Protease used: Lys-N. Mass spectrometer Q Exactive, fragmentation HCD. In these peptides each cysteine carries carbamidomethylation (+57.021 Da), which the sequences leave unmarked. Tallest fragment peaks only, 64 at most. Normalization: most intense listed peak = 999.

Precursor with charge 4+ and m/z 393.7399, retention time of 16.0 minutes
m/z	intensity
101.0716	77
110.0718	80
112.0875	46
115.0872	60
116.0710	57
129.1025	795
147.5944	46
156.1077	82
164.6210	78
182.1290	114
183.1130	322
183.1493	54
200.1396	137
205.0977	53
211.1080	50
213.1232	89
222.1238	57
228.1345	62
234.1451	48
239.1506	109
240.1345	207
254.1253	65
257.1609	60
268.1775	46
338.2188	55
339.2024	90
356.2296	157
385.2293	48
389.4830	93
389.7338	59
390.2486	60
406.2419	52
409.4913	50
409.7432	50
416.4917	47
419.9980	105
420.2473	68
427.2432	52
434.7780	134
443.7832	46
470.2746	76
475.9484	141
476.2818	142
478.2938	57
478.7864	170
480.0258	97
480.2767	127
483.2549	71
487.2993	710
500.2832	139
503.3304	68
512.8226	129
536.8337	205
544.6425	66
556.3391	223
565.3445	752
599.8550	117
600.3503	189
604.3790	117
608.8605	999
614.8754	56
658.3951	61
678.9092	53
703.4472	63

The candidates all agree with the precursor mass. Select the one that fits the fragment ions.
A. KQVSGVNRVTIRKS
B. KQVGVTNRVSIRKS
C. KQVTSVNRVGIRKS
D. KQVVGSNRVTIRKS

KQVSGVNRVTIRKS, listed as A.

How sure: 0.99
Fragment matches: y2+ +KS (234.1451); y3+ +R (390.2486); y4+ +I (503.3304); y5+ +T (604.3790); y6+ +V (703.4472); y8++ +NR (487.2993); y9++ +V (536.8337); y10++ +G (565.3445); y11++ +S (608.8605); y11+++ (406.2419); y12++ +V (658.3951); b2+ +KQ (257.1609); b3+ +V (356.2296); b5+ +SG (500.2832); y8-H2O++ (478.2938); y8-NH3++ (478.7864); y10-H2O++ (556.3391); y11-H2O++ (599.8550); y11-NH3++ (600.3503); b2-H2O+ (239.1506); b2-NH3+ (240.1345); b3-H2O+ (338.2188); b3-NH3+ (339.2024); b5-NH3+ (483.2549); p-NH3++++ (389.4830); internal QV-CO (200.1396); internal QV (228.1345); internal GVNR (427.2432); Imm-Q (101.0716); Imm-R-NH3 (112.0875); p-NH3++++ isotope (389.7338)